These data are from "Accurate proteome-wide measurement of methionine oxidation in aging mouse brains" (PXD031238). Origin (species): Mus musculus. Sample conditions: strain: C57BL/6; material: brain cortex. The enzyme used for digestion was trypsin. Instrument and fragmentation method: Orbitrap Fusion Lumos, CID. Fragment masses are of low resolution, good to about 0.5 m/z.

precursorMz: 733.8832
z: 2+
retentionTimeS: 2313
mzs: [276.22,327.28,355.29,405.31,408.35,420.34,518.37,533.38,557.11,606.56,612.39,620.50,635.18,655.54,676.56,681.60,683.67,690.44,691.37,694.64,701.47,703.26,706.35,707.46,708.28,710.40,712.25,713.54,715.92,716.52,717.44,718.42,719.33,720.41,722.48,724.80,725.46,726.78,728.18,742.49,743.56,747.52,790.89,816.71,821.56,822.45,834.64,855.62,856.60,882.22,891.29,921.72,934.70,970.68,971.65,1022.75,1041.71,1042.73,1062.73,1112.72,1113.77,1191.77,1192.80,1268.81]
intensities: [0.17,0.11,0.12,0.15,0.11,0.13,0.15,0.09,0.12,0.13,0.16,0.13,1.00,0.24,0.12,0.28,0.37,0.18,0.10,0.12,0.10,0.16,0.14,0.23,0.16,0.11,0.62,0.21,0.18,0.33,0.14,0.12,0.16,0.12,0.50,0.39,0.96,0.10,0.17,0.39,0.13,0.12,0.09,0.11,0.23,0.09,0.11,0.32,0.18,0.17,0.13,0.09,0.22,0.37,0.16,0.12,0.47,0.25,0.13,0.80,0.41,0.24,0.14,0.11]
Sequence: TPGVAADLSHIETR - very high
Mods: none | Molecular formula: C62H103N19O22 | Calculated monoisotopic mass: 1465.7525 Da | Precursor mass error: -0.4 ppm | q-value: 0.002 | Neutral mass: 1465.752 Da | Peptide ends: one end was not made by the enzyme | Order taken from the database: T13-R14
Interpreted peaks: y2 at 276.22, a4 at 327.28, b4 at 355.29, y3 at 405.31, b5-H2O at 408.35, y4 at 518.37, y10²⁺ at 557.11, y11²⁺ at 606.56, b7 at 612.39, y12²⁺ at 635.18, y5 at 655.54, y13²⁺ at 683.67, b8-H2O at 707.46, precursor-H2O²⁺ at 724.80, y6 at 742.49, y6+i at 743.56, y7 at 855.62, y7+i at 856.60, y8 at 970.68, y8+i at 971.65, y9 at 1041.71, y9+i at 1042.73, b11 at 1062.73, y10 at 1112.72, y10+i at 1113.77, b12 at 1191.77, b12+i at 1192.80, y12 at 1268.81